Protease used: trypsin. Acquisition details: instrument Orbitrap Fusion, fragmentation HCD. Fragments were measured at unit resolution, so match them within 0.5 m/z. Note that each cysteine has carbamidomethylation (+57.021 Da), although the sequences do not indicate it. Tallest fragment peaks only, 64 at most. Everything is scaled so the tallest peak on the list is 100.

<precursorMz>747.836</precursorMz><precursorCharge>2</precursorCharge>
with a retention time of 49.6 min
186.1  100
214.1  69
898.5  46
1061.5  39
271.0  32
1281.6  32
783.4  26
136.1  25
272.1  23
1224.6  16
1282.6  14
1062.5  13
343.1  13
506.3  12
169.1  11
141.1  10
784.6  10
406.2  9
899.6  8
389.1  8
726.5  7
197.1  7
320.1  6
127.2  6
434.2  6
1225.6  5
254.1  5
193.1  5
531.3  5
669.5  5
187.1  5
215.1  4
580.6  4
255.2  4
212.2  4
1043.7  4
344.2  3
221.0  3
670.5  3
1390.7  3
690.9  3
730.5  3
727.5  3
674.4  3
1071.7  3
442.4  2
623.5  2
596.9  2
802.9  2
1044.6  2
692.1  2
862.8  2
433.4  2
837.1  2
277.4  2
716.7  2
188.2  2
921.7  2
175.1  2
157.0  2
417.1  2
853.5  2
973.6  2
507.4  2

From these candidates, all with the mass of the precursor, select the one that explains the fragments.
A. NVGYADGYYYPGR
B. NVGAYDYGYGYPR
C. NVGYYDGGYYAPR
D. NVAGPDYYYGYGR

Answer C: NVGYYDGGYYAPR. Number of matched b and y ions: 9 for A, 8 for B, 17 for C and 5 for D.

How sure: 99%
Labelled peaks: {"136.1": "imm Y", "175.1": "y1", "186.1": "a2", "197.1": "b2-NH3", "214.1": "b2", "254.1": "b3-NH3", "271.0": "b3", "343.1": "y3", "406.2": "a4", "417.1": "b4-NH3", "434.2": "b4", "506.3": "y4", "507.4": "y4 isotope", "531.3": "y9++", "669.5": "y5", "690.9": "y12++", "726.5": "y6", "727.5": "y6 isotope", "783.4": "y7", "784.6": "y7 isotope", "898.5": "y8", "899.6": "y8 isotope", "1061.5": "y9", "1062.5": "y9 isotope", "1224.6": "y10", "1225.6": "y10 isotope", "1281.6": "y11", "1282.6": "y11 isotope"}